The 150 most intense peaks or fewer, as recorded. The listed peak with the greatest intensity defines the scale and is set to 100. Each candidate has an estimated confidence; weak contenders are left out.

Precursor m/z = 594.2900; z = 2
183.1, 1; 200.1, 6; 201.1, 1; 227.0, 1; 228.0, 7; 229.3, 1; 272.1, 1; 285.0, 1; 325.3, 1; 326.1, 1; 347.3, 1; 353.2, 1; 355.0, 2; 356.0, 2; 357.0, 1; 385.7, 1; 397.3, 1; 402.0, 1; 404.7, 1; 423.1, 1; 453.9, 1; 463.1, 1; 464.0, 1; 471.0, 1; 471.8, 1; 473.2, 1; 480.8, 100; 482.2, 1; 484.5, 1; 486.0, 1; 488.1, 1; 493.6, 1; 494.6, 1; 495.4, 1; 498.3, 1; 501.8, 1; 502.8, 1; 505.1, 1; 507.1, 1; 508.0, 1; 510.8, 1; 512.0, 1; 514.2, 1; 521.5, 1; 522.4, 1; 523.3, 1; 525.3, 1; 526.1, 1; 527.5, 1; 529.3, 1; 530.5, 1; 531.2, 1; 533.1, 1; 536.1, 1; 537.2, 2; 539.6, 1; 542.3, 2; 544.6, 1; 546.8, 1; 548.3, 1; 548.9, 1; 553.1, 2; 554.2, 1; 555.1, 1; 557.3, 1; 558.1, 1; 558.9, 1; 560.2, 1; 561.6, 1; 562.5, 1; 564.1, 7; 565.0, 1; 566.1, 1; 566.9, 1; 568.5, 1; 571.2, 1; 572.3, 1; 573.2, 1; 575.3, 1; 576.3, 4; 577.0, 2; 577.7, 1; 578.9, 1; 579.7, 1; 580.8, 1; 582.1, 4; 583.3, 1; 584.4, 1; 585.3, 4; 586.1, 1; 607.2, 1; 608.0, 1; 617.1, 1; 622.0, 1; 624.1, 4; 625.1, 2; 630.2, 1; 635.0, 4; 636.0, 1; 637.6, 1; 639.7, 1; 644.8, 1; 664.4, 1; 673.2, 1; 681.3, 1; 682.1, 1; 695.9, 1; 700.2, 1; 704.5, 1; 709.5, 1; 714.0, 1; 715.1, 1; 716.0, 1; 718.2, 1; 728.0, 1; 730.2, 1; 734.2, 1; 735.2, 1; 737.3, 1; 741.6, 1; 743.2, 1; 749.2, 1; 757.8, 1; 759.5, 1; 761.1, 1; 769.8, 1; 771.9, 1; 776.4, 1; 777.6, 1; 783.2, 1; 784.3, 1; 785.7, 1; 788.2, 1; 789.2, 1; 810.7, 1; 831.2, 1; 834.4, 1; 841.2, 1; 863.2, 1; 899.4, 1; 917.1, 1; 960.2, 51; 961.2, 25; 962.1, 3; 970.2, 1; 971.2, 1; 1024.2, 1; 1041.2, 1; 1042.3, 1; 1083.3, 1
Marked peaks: 228.0: b2 | 480.8: y9^2 | 537.2: y10^2 | 553.1: b5 | 554.2: b5+i | 564.1: y5 | 565.0: y5+i | 585.3: p-18^2 | 624.1: b6 | 625.1: b6+i | 635.0: y6 | 636.0: y6+i | 960.2: y9 | 961.2: y9+i
Leading candidate: NLPEVAGC[+57.0215]EAK - 0.99
Modifications: carbamidomethylation on C8 | Monoisotopic mass: 1186.5652 Da | Cleavages seen: 4 of 10 | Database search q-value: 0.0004 | From protein: ribose-5-phosphate isomerase (KP509_16G077200, A0A8T2T4B2) | Neutral mass: 1186.565 Da | Order taken from the database: P3-V5, G7-K11

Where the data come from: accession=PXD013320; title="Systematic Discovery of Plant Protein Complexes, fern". Derived from Ceratopteris richardii. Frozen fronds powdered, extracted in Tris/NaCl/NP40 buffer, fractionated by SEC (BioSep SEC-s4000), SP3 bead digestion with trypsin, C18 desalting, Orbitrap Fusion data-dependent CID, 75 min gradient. The peptides result from digestion with trypsin. The measurements were made on Orbitrap Fusion. Fragment masses are of low resolution, good to about 0.5 m/z.